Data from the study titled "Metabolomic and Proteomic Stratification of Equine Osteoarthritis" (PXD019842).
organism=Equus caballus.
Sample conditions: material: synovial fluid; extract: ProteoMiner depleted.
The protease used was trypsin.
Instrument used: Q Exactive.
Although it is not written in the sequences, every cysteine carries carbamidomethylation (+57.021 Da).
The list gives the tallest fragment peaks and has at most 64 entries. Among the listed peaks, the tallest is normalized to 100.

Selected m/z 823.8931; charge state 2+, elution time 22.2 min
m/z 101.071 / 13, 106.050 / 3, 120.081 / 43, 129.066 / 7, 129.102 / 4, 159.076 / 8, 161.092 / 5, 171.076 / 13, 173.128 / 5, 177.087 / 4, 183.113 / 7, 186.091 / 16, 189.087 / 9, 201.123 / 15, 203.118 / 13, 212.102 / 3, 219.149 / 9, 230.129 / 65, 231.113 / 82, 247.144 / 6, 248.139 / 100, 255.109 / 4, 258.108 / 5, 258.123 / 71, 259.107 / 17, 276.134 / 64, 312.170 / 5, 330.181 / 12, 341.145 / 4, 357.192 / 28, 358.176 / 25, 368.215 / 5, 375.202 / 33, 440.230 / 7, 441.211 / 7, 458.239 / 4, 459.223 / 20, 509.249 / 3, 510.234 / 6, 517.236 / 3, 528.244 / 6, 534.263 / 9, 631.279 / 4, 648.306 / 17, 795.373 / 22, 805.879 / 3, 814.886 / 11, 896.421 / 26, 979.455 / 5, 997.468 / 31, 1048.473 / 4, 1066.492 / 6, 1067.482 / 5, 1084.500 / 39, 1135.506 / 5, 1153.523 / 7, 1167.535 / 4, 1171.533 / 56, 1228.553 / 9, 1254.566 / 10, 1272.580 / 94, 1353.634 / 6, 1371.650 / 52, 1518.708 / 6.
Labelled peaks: 106.050 y1+, 177.087 y2+, 534.263 y6+, 648.306 y7+, 795.373 y8+, 896.421 y9+, 997.468 y10+, 1084.500 y11+, 1171.533 y12+, 1272.580 y13+, 1371.650 y14+, 1518.708 y15+, 276.134 b2+, 375.202 b3+, 159.076 y2-H2O+, 517.236 y6-NH3+, 631.279 y7-NH3+, 979.455 y10-H2O+, 1066.492 y11-H2O+, 1067.482 y11-NH3+, 1153.523 y12-H2O+, 1254.566 y13-H2O+, 1353.634 y14-H2O+, 258.123 b2-H2O+, 259.107 b2-NH3+, 357.192 b3-H2O+, 358.176 b3-NH3+, 458.239 b4-H2O+, 459.223 b4-NH3+, 101.071 a1+, 248.139 a2+, 814.886 precursor-H2O++, 161.092 TS-CO internal, 171.076 TS-H2O internal, 173.128 VT-CO internal, 183.113 VT-H2O internal, 189.087 TS internal, 201.123 VT internal, 219.149 FV-CO internal, 247.144 FV internal, 120.081 F immonium
Sequence: QFVTSSTTFNRGGSAS
Est. probability: 0.99
Alternatives: nothing close
Modified residues: none; Molecular formula: C69H107N21O26; Mass error: +1.2 ppm; Intensity explained: 77%; Bond coverage: 12 of 15; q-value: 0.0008; Observed mass: 1645.772 Da; Peptide ends: one end was not made by the enzyme